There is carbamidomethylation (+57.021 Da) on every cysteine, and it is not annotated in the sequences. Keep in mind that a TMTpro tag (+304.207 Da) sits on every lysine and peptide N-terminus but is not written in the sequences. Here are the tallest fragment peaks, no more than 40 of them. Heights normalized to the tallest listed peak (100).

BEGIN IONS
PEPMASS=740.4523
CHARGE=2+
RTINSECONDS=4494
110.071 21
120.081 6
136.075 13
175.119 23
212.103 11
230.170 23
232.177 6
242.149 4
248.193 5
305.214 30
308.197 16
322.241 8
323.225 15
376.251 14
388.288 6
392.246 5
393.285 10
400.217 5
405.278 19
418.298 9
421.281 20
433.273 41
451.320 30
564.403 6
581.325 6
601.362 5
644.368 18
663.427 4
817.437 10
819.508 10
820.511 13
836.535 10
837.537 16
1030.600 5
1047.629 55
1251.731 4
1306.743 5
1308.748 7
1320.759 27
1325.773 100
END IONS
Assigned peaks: 175.119 = y1, 836.535 = y7, 1047.629 = y9, 433.273 = b1, 644.368 = b3, 819.508 = y7-NH3, 1030.600 = y9-NH3, 405.278 = a1, 308.197 = internal PPL, 421.281 = internal PPLI, 305.214 = tag ion
Assignment: QPNPPLILQR 90%
Modifications: only the fixed ones | Theoretical neutral mass: 1478.8894 Da | Intensity explained: 39% | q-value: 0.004 | Source protein: E3 ubiquitin-protein ligase HUWE1 (Huwe1, Q7TMY8) | Residues: 2570-2579 | Species: Mus musculus | Precursor neutral mass: 1478.890 Da | Order taken from the database: P2-N3, P4-Q9

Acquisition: Origin (species): Mus musculus. Sample details: material: chondrocytes; extract: total protein (unenriched); fraction: 07. Proteolysis was carried out with trypsin. Instrument used: Orbitrap Fusion Lumos.